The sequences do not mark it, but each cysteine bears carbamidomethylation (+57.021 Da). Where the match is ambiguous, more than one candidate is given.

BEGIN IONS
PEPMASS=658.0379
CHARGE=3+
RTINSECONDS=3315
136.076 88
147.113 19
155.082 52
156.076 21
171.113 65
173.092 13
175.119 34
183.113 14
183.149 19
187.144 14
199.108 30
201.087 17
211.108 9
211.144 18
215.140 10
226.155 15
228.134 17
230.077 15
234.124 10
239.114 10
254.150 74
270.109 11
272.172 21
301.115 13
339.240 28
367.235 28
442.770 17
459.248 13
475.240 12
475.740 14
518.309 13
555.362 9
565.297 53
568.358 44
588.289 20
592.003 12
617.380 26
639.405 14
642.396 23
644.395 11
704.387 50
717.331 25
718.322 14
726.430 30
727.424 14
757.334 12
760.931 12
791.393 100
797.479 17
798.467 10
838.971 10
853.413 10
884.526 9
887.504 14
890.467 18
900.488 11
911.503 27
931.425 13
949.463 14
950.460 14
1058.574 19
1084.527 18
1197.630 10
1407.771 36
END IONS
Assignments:
y7	791.393
Y immonium	136.076
int. PGV	254.150
a2	171.113
y5	565.297
y13++	704.387
y13	1407.771
b2	199.108
int. PGVI	367.235
int. PLIGHV	617.380
y1	147.113
y8	890.467
y10	1084.527
y17++	887.504
int. PLIGH	518.309
y14++	760.931
y17+++	592.003
y16++	838.971
y11	1197.630
Top hit: PTPGVIPLIGHVPEPTGYK
ID confidence: secure, 98%
Could also be: none found
Modified residues: none | Formula: C93H146N22O25 | Monoisotopic mass: 1971.0829 Da | Precursor mass error: +4.5 ppm | Bond coverage: 10 of 18 | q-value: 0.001 | Neutral mass: 1971.092 Da | Order taken from the database: P1-T2, G4-V5, P7-L8, G10-H11, P13-E14, P15-Y18

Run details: The protease here was trypsin. Frag. method: HCD.